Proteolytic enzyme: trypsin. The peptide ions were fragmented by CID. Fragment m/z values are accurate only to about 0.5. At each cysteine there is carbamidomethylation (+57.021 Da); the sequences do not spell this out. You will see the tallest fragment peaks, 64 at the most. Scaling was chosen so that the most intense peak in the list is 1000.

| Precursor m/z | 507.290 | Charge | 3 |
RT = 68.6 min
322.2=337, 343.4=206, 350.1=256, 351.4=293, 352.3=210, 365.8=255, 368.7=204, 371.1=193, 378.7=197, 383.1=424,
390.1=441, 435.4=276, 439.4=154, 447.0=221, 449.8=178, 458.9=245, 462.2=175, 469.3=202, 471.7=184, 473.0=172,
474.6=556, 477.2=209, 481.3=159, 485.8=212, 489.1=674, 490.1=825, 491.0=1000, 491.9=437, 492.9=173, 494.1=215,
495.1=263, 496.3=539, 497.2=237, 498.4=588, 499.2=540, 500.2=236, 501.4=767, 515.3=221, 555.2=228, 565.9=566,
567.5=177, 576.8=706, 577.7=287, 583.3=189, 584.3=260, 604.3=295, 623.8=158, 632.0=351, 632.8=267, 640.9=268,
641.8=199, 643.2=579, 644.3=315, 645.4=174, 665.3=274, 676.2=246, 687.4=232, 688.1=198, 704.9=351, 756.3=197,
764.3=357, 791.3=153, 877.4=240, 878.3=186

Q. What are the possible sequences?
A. (pyro)-QKQPWLIFLAHR [very strong, 99%]

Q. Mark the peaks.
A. 383.1 y(3), 496.3 y(4), 643.2 y(5), 756.3 y(6), 378.7 y(6)²⁺, 435.4 y(7)²⁺, 576.8 y(9)²⁺, 640.9 y(10)²⁺, 704.9 y(11)²⁺, 764.3 b(6), 877.4 b(7), 439.4 b(7)²⁺, 350.1 b(3)-H2O, 501.4 precursor-H2O³⁺, 497.2 y(4)+i, 644.3 y(5)+i

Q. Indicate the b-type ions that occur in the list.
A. b6 and b7.

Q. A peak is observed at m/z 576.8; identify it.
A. The peak at m/z 576.8 is y(9)²⁺: the last 9 residues (PWLIFLAHR), charge 2+.